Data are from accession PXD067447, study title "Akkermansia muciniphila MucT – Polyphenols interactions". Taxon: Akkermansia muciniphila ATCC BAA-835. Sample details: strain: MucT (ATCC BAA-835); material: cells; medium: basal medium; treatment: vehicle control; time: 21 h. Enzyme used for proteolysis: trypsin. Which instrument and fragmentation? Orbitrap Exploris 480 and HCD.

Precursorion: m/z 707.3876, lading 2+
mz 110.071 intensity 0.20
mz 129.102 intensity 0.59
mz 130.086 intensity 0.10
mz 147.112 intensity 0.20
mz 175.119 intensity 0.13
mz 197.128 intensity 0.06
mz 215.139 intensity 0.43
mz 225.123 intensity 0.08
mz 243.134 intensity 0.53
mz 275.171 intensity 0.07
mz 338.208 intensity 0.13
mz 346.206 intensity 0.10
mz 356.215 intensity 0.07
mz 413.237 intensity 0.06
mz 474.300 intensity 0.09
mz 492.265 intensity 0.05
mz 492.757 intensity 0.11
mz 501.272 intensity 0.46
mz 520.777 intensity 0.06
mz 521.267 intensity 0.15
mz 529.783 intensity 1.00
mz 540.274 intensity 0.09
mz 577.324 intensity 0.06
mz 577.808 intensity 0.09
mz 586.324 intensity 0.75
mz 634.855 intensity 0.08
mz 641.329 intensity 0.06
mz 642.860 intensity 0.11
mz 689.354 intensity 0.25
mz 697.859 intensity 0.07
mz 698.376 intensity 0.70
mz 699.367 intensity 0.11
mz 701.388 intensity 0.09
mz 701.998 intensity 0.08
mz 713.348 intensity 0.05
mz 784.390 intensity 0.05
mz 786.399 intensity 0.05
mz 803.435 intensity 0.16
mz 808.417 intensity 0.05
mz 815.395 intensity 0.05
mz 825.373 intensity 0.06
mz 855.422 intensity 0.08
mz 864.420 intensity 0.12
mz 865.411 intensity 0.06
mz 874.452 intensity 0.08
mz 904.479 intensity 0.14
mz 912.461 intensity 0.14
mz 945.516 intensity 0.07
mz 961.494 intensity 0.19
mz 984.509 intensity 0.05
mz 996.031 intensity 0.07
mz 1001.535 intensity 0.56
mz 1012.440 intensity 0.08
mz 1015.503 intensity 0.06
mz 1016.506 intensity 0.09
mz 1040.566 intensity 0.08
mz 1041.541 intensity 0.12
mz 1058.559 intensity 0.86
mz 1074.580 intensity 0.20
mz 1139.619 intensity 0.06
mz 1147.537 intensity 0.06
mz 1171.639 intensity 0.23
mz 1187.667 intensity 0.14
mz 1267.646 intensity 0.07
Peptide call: ELLGPTNSQKAQK (very high, 99%)
Formula: C60H104N18O21
Monoisotopic mass: 1412.7623 Da
Precursor mass error: -1.2 ppm
Intensity explained: 74%
Bond coverage: 10 of 12
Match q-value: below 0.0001
Source protein: nucleoside-diphosphate kinase (Amuc_1580, B2ULL3)
Position in protein: 96-108
Organism: Akkermansia muciniphila
Precursor neutral mass: 1412.761 Da
Annotated peaks:
| m/z | ion |
|---|---|
| 129.102 | y1-H2O |
| 130.086 | y1-NH3 |
| 147.112 | y1 |
| 215.139 | a2 |
| 225.123 | b2-H2O |
| 243.134 | b2 |
| 275.171 | y2 |
| 338.208 | b3-H2O |
| 346.206 | y3 |
| 356.215 | b3 |
| 413.237 | b4 |
| 474.300 | y4 |
| 492.265 | y9-H2O(2+) |
| 492.757 | y9-NH3(2+) |
| 501.272 | y9(2+) |
| 520.777 | y10-H2O(2+) |
| 521.267 | y10-NH3(2+) |
| 529.783 | y10(2+) |
| 577.324 | y11-H2O(2+) |
| 577.808 | y11-NH3(2+) |
| 586.324 | y11(2+) |
| 642.860 | y12(2+) |
| 698.376 | precursor-H2O(2+) |
| 786.399 | y7-NH3 |
| 803.435 | y7 |
| 904.479 | y8 |
| 984.509 | y9-NH3 |
| 1001.535 | y9 |
| 1040.566 | y10-H2O |
| 1041.541 | y10-NH3 |
| 1058.559 | y10 |
| 1139.619 | b11 |
| 1171.639 | y11 |
| 1267.646 | b12 |